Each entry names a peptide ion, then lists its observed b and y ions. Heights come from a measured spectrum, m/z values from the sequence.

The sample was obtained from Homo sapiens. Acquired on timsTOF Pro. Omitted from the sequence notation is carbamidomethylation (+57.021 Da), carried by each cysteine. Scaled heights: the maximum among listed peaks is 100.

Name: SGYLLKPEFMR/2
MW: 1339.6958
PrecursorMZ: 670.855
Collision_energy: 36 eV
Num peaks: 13
306.159 15 y2
308.124 24 b3
421.208 31 b4
453.228 11 y3
534.292 25 b5
582.270 6 y4
662.387 6 b6
679.323 100 y5
759.440 3 b7
807.418 39 y6
888.483 6 b8
920.502 16 y7
1033.586 7 y8

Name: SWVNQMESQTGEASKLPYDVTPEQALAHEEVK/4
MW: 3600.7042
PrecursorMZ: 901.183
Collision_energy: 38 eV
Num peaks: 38
246.181 66 y2
274.119 94 b2
373.187 100 b3
375.224 31 y3
487.230 41 b4
504.266 9 y4
512.775 66 y9²⁺
577.296 18 y10²⁺
615.289 57 b5
625.822 52 y11²⁺
641.325 9 y5
676.346 43 y12²⁺
712.362 45 y6
725.880 44 y13²⁺
746.329 48 b6
783.394 20 y14²⁺
825.446 39 y7
864.926 22 y15²⁺
896.484 31 y8
913.452 44 y16²⁺
962.404 10 b8
969.994 8 y17²⁺
1024.542 8 y9
1034.042 56 y18²⁺
1076.486 17 b19²⁺
1077.557 17 y19²⁺
1113.076 17 y20²⁺
1176.544 42 b21²⁺
1206.108 9 y22²⁺
1248.531 9 b11
1250.638 25 y11
1256.632 16 y23²⁺
1320.661 30 y24²⁺
1351.685 9 y12
1428.698 42 y26²⁺
1448.611 31 b13
1494.219 28 y27²⁺
1549.730 29 b28²⁺

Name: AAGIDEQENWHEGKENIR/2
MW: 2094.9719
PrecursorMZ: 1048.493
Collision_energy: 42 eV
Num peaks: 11
402.246 24 y3
531.289 50 y4
557.257 24 b6
685.315 22 b7
716.405 51 y6
814.358 25 b8
845.448 28 y7
928.401 48 b9
982.506 100 y8
1114.480 25 b10
1251.539 11 b11

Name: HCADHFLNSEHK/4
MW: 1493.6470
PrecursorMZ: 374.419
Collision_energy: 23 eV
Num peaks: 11
284.172 36 y2
298.097 52 b2
311.114 99 b5²⁺
384.648 39 b6²⁺
441.190 43 b7²⁺
484.161 100 b4
500.246 26 y4
606.249 23 b10²⁺
614.289 43 y5
621.220 31 b5
768.288 35 b6

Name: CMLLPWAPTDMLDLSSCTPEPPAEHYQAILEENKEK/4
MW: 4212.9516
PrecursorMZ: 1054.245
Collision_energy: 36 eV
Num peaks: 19
292.078 14 b2
405.162 50 b3
518.247 55 b4
601.325 37 y10²⁺
615.299 20 b5
776.378 27 y6
801.379 9 b6
872.416 20 b7
889.463 6 y7
948.479 6 y16²⁺
1061.526 100 y18²⁺
1070.516 24 b9
1073.584 6 y9
1112.050 15 y19²⁺
1185.543 6 b10
1192.065 32 y20²⁺
1235.581 13 y21²⁺
1279.097 19 y22²⁺
1393.153 51 y24²⁺

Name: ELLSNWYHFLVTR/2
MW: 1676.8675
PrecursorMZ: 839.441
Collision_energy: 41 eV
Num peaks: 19
243.134 52 b2
276.167 26 y2
356.218 41 b3
375.235 64 y3
443.250 42 b4
488.319 100 y4
557.293 21 b5
635.388 68 y5
743.372 28 b6
772.446 30 y6
906.436 26 b7
935.510 51 y7
1043.495 46 b8
1121.589 17 y8
1190.563 24 b9
1235.632 36 y9
1303.647 28 b10
1322.664 29 y10
1402.715 17 b11

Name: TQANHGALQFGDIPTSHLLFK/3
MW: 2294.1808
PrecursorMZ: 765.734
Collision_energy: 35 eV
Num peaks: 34
230.114 42 b2
294.181 64 y2
301.151 70 b3
305.141 48 b6²⁺
340.659 100 b7²⁺
397.201 43 b8²⁺
407.265 50 y3
461.230 25 b9²⁺
471.774 89 y8²⁺
520.349 43 y4
528.316 44 y9²⁺
534.765 42 b10²⁺
552.253 40 b5
563.275 42 b11²⁺
585.830 40 y10²⁺
620.789 68 b12²⁺
657.408 42 y5
677.331 21 b13²⁺
680.311 18 b7
687.874 19 y12²⁺
744.440 23 y6
751.904 10 y13²⁺
776.381 21 b15²⁺
793.395 50 b8
843.964 19 y15²⁺
888.427 9 b17²⁺
921.454 42 b9
941.005 35 y17²⁺
942.541 35 y8
944.969 37 b18²⁺
1170.652 50 y10
1240.571 42 b12
1353.655 39 b13
1374.742 18 y12

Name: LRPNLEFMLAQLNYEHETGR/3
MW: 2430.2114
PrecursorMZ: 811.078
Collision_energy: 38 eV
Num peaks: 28
232.140 79 y2
270.192 25 b2
300.148 100 y5²⁺
333.188 91 y3
362.211 76 b6²⁺
462.231 49 y4
501.265 58 b8²⁺
557.807 53 b9²⁺
559.765 53 y9²⁺
593.326 12 b10²⁺
594.372 13 b5
599.290 14 y5
623.794 72 y10²⁺
657.355 53 b11²⁺
659.313 52 y11²⁺
713.897 71 b12²⁺
715.855 92 y12²⁺
723.415 88 b6
728.332 35 y6
781.375 55 y13²⁺
870.483 33 b7
891.396 28 y7
1001.524 52 b8
1005.438 42 y8
1081.520 38 y18²⁺
1114.608 12 b9
1118.522 54 y9
1246.581 44 y10

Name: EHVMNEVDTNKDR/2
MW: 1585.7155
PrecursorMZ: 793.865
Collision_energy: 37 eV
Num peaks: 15
267.109 100 b2
366.177 61 b3
418.241 9 y3
497.218 25 b4
532.284 18 y4
611.261 34 b5
633.331 42 y5
740.303 21 b6
748.358 46 y6
847.427 23 y7
954.399 59 b8
976.469 9 y8
1090.512 60 y9
1221.553 9 y10
1320.621 37 y11

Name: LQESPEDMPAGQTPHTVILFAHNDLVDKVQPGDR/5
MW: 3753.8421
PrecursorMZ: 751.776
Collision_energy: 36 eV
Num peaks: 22
242.150 30 b2
347.167 24 y3
371.193 51 b3
444.220 89 y4
458.225 45 b4
563.814 52 y10²⁺
572.279 28 y5
671.347 67 y6
678.349 32 y12²⁺
782.397 53 y14²⁺
799.347 42 b7
799.442 76 y7
914.469 27 y8
930.387 46 b8
966.462 11 b18²⁺
969.016 100 y17²⁺
1013.537 28 y9
1018.550 26 y18²⁺
1069.074 13 y19²⁺
1137.603 43 y20²⁺
1186.130 77 y21²⁺
1236.653 11 y22²⁺